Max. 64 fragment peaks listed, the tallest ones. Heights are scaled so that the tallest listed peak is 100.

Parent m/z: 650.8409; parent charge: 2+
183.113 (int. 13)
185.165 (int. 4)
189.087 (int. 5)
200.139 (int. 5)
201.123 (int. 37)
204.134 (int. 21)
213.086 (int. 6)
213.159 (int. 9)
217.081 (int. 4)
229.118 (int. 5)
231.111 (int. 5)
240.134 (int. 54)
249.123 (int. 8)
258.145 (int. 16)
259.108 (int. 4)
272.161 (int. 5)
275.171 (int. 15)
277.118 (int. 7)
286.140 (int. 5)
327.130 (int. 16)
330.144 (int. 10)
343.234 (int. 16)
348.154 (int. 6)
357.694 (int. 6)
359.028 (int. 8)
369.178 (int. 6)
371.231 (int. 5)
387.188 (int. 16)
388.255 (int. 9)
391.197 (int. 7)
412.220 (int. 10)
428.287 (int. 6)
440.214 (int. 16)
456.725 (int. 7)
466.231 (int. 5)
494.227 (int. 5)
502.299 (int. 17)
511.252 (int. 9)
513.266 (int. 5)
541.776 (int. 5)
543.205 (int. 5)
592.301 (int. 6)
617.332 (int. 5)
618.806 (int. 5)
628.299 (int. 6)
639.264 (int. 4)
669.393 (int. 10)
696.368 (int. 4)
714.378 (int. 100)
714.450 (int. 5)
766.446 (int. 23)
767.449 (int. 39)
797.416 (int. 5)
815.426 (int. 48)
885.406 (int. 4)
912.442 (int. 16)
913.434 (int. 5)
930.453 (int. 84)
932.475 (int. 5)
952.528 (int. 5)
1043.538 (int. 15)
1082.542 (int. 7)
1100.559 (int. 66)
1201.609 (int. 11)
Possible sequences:
1. VTGLDTPDNLAGK: 99%
Modifications: none; Chemical formula: C55H93N15O21; Calculated mass: 1299.6670 Da; Precursor error: +0.2 ppm; Bonds covered: 11 of 12; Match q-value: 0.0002; Source protein: TPR domain protein (CT1998, Q8KB00); Position in protein: 195-207; Taxon: Chlorobaculum tepidum; Precursor neutral mass: 1299.667 Da; Residues the ladder does not order: G12-K13
Ion assignments:
183.113 (int. 13) b2-H2O
185.165 (int. 4) ?
189.087 (int. 5) int DT-CO
200.139 (int. 5) ?
201.123 (int. 37) b2
204.134 (int. 21) y2
213.086 (int. 6) int PD
213.159 (int. 9) ?
217.081 (int. 4) int DT
229.118 (int. 5) int LD
231.111 (int. 5) ?
240.134 (int. 54) b3-H2O
249.123 (int. 8) ?
258.145 (int. 16) b3
259.108 (int. 4) ?
272.161 (int. 5) int TGL
275.171 (int. 15) y3
277.118 (int. 7) ?
286.140 (int. 5) int GLD
327.130 (int. 16) int PDN
330.144 (int. 10) ?
343.234 (int. 16) a4
348.154 (int. 6) ?
357.694 (int. 6) y7++
359.028 (int. 8) ?
369.178 (int. 6) ?
371.231 (int. 5) b4
387.188 (int. 16) int TGLD
388.255 (int. 9) y4
391.197 (int. 7) ?
412.220 (int. 10) ?
428.287 (int. 6) ?
440.214 (int. 16) int PDNL
456.725 (int. 7) y9-H2O++
466.231 (int. 5) ?
494.227 (int. 5) ?
502.299 (int. 17) y5
511.252 (int. 9) int PDNLA
513.266 (int. 5) y10-H2O++
541.776 (int. 5) y11-H2O++
543.205 (int. 5) ?
592.301 (int. 6) y12-H2O++
617.332 (int. 5) y6
618.806 (int. 5) ?
628.299 (int. 6) ?
639.264 (int. 4) ?
669.393 (int. 10) ?
696.368 (int. 4) y7-H2O
714.378 (int. 100) y7
714.450 (int. 5) ?
766.446 (int. 23) ?
767.449 (int. 39) ?
797.416 (int. 5) y8-H2O
815.426 (int. 48) y8
885.406 (int. 4) ?
912.442 (int. 16) y9-H2O
913.434 (int. 5) b9
930.453 (int. 84) y9
932.475 (int. 5) ?
952.528 (int. 5) ?
1043.538 (int. 15) y10
1082.542 (int. 7) y11-H2O
1100.559 (int. 66) y11
1201.609 (int. 11) y12
Probable second peptide in the scan: EFAANPPGSPALK [z=2] - 277.12 b2, 348.15 b3, 428.29 y4, 669.39 y7, 766.45 y8

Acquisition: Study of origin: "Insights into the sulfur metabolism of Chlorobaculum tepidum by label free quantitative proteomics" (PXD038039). Sample from Chlorobaculum tepidum TLS. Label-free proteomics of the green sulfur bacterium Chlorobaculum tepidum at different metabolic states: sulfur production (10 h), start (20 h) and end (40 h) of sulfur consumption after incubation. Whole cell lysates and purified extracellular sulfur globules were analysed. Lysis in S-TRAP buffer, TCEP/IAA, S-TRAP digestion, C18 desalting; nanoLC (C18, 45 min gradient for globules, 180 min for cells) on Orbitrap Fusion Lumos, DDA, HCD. The sample was digested using trypsin. Ion dissociation was performed by HCD.